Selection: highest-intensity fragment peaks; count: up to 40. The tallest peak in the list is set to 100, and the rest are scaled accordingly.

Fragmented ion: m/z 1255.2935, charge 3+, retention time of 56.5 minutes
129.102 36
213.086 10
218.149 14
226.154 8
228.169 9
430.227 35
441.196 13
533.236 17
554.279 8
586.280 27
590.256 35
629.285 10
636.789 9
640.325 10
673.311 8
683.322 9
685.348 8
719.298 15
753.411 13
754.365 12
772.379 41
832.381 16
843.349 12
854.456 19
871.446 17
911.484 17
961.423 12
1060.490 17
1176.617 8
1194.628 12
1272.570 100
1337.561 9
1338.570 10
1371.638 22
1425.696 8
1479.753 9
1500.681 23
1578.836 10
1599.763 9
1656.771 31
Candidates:
  VKGDADVSVPK[Carbamyl]LEGDLTGPSVGVEVPDVELEC[Carbamidomethyl]PDAK (90%)
PTMs: carbamylation on K11 and carbamidomethylation on C32
Calculated monoisotopic mass: 3762.8510 Da
Precursor mass error: +2.0 ppm
Explained intensity: 73%
Observed mass: 3762.859 Da
Order not shown by the fragments: V1-K2, G3-D6, P10-V21, G22-V23, P26-D27, P33-D34, A35-K36
Annotation:
- y11, 1272.570
- b8, 772.379
- y1-H2O, 129.102
- y5, 590.256
- y4, 430.227
- y15, 1656.771
- b6, 586.280
- y13, 1500.681
- y12, 1371.638
- y9, 1060.490
- b9, 871.446
- y7, 832.381
- y6, 719.298
- y2, 218.149
- internal EVPD, 441.196
- b8-H2O, 754.365
- y8, 961.423
- internal PD, 213.086
- b2, 228.169
- internal PDVELE, 683.322
- y11²⁺, 636.789
- internal PDVEL, 554.279
- b7, 685.348

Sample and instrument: Species of origin: Homo sapiens. The sample: clinical group: histologically normal; time: fetal; material: testis; extract: basic reversed-phase peptide fractionation; method: basic reversed-phase fractionation, LTQ Orbitrap Elite; fraction: 17. Digestion protease: trypsin. Fragmentation was done with HCD.